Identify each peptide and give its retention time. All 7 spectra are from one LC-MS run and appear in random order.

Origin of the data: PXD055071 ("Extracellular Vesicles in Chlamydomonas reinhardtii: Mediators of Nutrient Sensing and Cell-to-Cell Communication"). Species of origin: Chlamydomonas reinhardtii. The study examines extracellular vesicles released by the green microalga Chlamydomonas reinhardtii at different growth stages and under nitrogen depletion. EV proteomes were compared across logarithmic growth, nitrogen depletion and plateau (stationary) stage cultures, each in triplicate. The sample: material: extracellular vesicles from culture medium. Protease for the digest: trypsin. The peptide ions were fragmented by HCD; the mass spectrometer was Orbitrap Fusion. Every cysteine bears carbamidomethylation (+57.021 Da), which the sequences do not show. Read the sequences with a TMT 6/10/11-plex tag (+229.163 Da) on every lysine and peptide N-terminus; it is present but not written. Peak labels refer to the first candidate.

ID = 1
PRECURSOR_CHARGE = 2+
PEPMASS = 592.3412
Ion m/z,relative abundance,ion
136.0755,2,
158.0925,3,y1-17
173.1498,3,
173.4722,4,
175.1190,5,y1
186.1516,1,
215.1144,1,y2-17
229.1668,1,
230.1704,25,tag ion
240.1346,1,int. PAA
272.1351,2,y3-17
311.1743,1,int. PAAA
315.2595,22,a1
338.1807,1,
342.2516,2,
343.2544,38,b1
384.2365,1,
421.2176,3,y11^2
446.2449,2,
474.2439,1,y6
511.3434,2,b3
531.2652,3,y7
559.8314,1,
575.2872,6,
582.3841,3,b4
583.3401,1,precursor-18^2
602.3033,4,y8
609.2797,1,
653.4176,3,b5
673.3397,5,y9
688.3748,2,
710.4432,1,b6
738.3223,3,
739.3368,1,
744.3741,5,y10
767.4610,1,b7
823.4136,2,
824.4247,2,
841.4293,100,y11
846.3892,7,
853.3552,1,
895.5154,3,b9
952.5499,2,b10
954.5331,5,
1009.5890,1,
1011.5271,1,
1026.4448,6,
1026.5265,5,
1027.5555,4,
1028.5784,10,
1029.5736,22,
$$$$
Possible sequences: {"LPAAAGGGAGGR": "almost certain, 99%"}
Elution time: 11.5 minutes

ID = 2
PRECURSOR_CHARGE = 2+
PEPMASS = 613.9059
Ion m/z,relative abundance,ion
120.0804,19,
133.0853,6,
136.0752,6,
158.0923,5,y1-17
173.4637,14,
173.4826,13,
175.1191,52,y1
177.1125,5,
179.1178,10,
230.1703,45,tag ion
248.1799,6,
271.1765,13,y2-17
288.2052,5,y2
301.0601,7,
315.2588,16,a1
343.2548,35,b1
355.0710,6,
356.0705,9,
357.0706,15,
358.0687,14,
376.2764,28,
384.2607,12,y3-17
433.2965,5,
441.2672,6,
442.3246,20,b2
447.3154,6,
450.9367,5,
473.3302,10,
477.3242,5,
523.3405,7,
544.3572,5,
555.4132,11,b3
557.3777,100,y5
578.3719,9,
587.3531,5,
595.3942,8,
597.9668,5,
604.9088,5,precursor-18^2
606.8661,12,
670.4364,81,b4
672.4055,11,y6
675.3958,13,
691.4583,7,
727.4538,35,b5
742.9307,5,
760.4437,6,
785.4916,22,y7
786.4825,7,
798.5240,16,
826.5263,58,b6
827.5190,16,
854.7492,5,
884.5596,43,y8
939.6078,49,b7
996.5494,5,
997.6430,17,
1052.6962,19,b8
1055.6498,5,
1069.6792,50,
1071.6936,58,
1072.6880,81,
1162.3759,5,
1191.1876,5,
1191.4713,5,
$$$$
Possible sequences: {"LVLDGVLLR": "almost certain, 99%"}
Elution time: 33.0 minutes

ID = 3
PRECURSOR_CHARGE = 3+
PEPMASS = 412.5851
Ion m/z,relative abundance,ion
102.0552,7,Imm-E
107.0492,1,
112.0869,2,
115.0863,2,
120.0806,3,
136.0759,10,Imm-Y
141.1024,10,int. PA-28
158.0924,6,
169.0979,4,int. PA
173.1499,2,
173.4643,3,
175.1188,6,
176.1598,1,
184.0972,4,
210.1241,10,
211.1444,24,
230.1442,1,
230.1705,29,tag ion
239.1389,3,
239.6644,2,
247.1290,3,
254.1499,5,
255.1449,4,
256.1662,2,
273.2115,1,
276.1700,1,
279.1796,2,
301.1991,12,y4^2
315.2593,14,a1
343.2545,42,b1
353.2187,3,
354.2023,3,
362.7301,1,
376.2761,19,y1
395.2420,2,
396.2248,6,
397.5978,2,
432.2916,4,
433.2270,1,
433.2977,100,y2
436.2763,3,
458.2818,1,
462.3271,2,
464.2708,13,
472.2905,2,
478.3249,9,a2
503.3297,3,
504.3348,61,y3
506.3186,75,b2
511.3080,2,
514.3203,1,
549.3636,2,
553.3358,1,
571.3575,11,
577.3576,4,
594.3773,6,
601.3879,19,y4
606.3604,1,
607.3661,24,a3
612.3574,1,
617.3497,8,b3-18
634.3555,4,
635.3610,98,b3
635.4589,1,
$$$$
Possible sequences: {"LYEPAGK": "almost certain, 99%"}
Elution time: 16.6 minutes

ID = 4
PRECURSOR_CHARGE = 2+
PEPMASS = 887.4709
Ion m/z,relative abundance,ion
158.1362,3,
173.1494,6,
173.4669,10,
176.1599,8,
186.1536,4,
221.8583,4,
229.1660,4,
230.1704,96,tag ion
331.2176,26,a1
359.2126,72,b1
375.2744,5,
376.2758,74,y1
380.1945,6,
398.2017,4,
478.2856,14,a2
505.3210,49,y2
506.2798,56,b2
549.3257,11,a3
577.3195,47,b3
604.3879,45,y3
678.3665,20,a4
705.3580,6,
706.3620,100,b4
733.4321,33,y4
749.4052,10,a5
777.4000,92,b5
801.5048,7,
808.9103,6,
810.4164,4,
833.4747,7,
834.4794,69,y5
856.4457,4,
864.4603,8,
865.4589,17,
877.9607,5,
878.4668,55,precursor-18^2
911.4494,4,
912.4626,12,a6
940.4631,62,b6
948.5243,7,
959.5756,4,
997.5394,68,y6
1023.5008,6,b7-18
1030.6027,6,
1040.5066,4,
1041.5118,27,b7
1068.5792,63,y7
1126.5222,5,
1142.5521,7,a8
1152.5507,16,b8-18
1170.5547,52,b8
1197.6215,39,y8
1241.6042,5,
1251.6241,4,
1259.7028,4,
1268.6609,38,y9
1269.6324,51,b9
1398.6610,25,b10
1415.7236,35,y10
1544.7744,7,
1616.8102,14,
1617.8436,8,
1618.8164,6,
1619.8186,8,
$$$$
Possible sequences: {"EFAEAYTEVEK": "almost certain, 99%"}
Elution time: 23.5 minutes

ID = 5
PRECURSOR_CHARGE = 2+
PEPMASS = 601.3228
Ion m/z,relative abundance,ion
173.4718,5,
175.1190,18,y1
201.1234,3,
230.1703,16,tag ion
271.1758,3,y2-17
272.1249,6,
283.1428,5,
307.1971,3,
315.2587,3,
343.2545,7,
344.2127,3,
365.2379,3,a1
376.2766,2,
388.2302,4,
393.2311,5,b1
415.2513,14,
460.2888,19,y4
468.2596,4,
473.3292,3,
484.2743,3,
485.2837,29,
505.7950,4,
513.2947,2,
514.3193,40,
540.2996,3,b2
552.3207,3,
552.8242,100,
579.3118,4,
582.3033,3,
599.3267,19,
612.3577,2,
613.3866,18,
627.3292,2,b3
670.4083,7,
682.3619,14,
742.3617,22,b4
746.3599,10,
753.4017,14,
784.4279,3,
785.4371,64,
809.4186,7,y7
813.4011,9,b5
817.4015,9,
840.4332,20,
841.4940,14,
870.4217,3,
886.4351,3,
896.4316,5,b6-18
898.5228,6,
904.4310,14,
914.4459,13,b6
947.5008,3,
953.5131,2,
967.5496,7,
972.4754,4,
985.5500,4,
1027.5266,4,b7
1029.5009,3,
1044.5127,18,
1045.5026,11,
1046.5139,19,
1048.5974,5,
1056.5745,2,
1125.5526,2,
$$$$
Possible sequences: {"YFSDATIR": "almost certain, 99%"}
Elution time: 18.4 minutes

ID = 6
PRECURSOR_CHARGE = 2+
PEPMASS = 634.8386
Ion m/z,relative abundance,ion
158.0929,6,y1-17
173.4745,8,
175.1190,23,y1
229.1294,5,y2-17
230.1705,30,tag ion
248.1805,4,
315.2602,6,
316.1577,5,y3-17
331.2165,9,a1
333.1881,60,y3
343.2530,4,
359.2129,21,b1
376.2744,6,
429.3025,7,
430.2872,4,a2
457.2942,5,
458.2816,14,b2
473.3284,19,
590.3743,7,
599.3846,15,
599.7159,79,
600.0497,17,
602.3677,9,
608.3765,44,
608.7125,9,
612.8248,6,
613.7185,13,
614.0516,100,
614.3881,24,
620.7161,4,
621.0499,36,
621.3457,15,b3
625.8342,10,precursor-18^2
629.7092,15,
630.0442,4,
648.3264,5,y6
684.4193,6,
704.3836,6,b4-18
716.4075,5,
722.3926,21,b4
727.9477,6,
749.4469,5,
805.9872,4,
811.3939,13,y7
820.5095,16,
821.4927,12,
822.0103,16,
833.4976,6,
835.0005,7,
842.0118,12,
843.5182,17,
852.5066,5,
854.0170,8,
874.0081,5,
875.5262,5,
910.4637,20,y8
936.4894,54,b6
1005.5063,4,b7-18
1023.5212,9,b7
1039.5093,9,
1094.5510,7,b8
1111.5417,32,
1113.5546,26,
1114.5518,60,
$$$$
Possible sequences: {"EVYTVDSAR": "almost certain, 99%"}
Elution time: 11.8 minutes

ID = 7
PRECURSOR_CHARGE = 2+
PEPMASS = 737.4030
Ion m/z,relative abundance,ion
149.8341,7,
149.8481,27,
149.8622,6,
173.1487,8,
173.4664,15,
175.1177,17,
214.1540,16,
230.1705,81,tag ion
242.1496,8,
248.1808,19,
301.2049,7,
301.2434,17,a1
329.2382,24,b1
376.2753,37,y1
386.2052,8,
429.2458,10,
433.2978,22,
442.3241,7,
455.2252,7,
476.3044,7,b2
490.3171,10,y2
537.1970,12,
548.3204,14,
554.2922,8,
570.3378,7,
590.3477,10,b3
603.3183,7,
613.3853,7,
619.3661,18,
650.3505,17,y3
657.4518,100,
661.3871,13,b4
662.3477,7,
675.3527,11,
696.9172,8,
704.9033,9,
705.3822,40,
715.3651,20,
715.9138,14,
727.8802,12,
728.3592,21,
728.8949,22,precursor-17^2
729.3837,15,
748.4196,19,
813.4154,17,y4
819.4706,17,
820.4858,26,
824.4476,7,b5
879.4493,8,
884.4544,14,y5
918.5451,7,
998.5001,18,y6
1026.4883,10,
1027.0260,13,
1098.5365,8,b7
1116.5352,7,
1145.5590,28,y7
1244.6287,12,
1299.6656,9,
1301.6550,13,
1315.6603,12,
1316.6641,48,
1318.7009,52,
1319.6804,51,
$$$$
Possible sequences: {"VFNAYCNK": "almost certain, 99%"}
Elution time: 19.7 minutes